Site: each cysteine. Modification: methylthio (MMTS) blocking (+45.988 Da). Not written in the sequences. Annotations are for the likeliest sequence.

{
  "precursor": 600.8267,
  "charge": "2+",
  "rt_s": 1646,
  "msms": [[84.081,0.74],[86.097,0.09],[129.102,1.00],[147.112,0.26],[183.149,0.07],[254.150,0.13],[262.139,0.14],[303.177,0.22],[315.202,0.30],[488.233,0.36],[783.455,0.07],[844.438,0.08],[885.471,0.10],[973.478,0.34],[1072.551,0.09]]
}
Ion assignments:
ion	m/z
y1+	147.112
y2+	262.139
y4+	488.233
y7+	844.438
y8+	973.478
y9+	1072.551
y1-H2O+	129.102
imm. K-NH3	84.081
imm. L/I	86.097
Candidates, best first:
1) KVEDIKPEDK, probability 0.99
Elemental formula: C52H89N13O19
Monoisotopic mass: 1199.6398 Da
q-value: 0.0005
Source protein: Ribosome biogenesis protein MAK21 (MAK21, Q12176)
Species: Saccharomyces cerevisiae

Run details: The biological source of the sample is Saccharomyces cerevisiae. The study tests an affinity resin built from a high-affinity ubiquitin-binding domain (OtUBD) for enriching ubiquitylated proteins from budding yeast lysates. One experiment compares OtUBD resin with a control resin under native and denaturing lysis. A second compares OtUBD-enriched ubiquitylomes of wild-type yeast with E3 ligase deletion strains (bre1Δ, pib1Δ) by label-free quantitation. The digest was prepared with trypsin. Instrument = Q Exactive.